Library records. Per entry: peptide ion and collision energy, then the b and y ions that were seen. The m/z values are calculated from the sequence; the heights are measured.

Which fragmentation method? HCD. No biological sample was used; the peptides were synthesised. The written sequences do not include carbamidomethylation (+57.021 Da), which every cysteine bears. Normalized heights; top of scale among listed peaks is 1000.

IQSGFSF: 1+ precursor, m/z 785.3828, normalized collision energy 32
166.086; 120 "y1"
242.150; 1000 "b2"
253.118; 840 "y2"
329.182; 320 "b3"
386.203; 160 "b4"
400.187; 100 "y3"
533.272; 130 "b5"
544.240; 180 "y5"

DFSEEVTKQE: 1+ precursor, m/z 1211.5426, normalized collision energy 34
148.060; 20 "y1"
263.103; 360 "b2"
276.119; 490 "y2"
350.135; 330 "b3"
404.214; 820 "y3"
479.177; 320 "b4"
505.262; 750 "y4"
604.330; 190 "y5"
608.220; 1000 "b5"
707.288; 300 "b6"
733.373; 90 "y6"
808.336; 190 "b7"
862.415; 30 "y7"
936.431; 50 "b8"
949.447; 80 "y8"
1064.490; 330 "b9"
1096.516; 100 "y9"

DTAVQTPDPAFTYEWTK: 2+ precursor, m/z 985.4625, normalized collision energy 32
147.113; 71 "y1"
217.082; 95 "b2"
248.160; 107 "y2"
288.119; 690 "b3"
387.187; 274 "b4"
434.240; 167 "y3"
515.246; 60 "b5"
563.282; 131 "y4"
571.779; 107 "y9++"
616.294; 107 "b6"
629.293; 83 "y10++"
677.819; 60 "y11++"
726.346; 202 "y5"
728.343; 36 "y12++"
827.393; 250 "y6"
974.462; 179 "y7"
996.463; 60 "b10"
1045.499; 36 "y8"
1142.552; 1000 "y9"
1143.532; 24 "b11"
1257.579; 107 "y10"
1354.631; 988 "y11"
1455.679; 310 "y12"
1583.738; 60 "y13"
1682.806; 24 "y14"

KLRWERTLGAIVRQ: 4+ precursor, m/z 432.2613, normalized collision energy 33
147.076; 60 "y1"
201.627; 30 "y3++"
258.169; 50 "y4++"
303.178; 270 "y2"
380.893; 20 "b9+++"
402.246; 1000 "y3"
404.572; 10 "b10+++"
495.620; 70 "y12+++"
507.314; 30 "y9++"
515.330; 210 "y4"
527.323; 30 "b13+++"
533.314; 960 "y13+++"
542.325; 20 "b8++"
570.835; 150 "b9++"
571.836; 40 "y10++"
586.367; 30 "y5"
606.354; 280 "b10++"
643.389; 40 "y6"
662.896; 40 "b11++"
664.875; 30 "y11++"

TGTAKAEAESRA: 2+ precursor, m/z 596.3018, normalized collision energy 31
159.076; 80 "b2"
260.124; 200 "b3"
331.161; 110 "b4"
333.188; 330 "y3"
431.225; 280 "y8++"
459.256; 100 "b5"
462.231; 210 "y4"
466.743; 130 "y9++"
517.267; 260 "y10++"
530.293; 90 "b6"
533.268; 260 "y5"
545.778; 150 "y11++"
551.778; 160 "b11++"
662.310; 460 "y6"
730.373; 110 "b8"
733.348; 1000 "y7"
861.442; 390 "y8"
932.480; 150 "y9"

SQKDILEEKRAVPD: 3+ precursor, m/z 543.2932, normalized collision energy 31
216.098; 231 "b2"
231.098; 1000 "y2"
343.203; 58 "y6++"
407.725; 115 "y7++"
459.220; 77 "b4"
528.788; 58 "y9++"
557.304; 38 "y5"
572.304; 115 "b5"
585.330; 96 "y10++"
614.338; 19 "b10++"
642.843; 212 "y11++"
649.857; 96 "b11++"
685.388; 346 "b6"
699.391; 615 "b12++"
706.891; 615 "y12++"
814.430; 115 "b7"
943.473; 77 "b8"
1056.568; 19 "y9"